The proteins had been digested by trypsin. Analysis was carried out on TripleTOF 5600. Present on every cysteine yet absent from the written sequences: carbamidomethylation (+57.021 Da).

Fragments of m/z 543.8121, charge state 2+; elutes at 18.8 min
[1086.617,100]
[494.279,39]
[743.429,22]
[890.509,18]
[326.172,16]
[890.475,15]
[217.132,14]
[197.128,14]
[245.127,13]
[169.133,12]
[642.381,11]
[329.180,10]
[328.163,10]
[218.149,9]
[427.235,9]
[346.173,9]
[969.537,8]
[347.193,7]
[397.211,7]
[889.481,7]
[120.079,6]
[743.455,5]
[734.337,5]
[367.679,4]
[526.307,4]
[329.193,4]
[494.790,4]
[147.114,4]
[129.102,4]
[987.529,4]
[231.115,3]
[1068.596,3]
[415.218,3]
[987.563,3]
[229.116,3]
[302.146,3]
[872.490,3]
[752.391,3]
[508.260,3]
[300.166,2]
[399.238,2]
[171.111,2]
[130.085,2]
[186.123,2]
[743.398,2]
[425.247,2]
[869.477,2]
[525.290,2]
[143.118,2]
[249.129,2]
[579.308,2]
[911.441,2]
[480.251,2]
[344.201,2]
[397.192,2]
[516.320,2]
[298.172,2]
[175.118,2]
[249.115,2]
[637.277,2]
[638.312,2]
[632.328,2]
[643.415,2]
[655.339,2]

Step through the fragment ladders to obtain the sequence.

Charge 2+ and m/z 543.8121 put the neutral mass of the precursor at 1085.610 Da.

Starting from water plus a proton (19.018), the y series reads from the C-terminus:
y1 147.114: +128.096 = K
y2 218.149: +71.035 = A
y3 347.193: +129.044 = E
y ion 642.381: +295.188 = a gap, left open
y ion 743.429: +101.048 = T
y ion 890.509: +147.080 = F
y ion 987.563: +97.054 = P
Between the last y ion and the whole peptide (MH+): 99.05 = V

b series, read from the N-terminus, starting from a proton (1.007):
b2 197.128: +196.121 = maybe P + V; order not shown
b3 344.201: +147.073 = F
b ion 869.477: +525.276 = a gap, left open
Delta mass, final b ion to full peptide (MH+ minus water): 199.13 = maybe A + K; order not shown

Putting the steps together: VPFT<295.188>EAK. This is not a full sequence.

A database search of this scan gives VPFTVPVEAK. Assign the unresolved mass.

295.188 Da is VPV, whose residues add up to 295.190.
The whole peptide comes to 1085.612 Da, against 1085.610 measured.

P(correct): 99%
Ion assignments: 147.114: y1, 218.149: y2, 347.193: y3, 642.381: y6, 743.429: y7, 890.509: y8, 987.563: y9, 494.279: y9(2+), 197.128: b2, 344.201: b3, 869.477: b8, 129.102: y1-H2O, 130.085: y1-NH3, 329.180: y3-H2O, 872.490: y8-H2O, 969.537: y9-H2O, 427.235: b4-H2O, 526.307: b5-H2O, 169.133: a2, 1086.617: parent, 326.172: internal-PVE, 397.211: internal-PVEA, 120.079: imm. F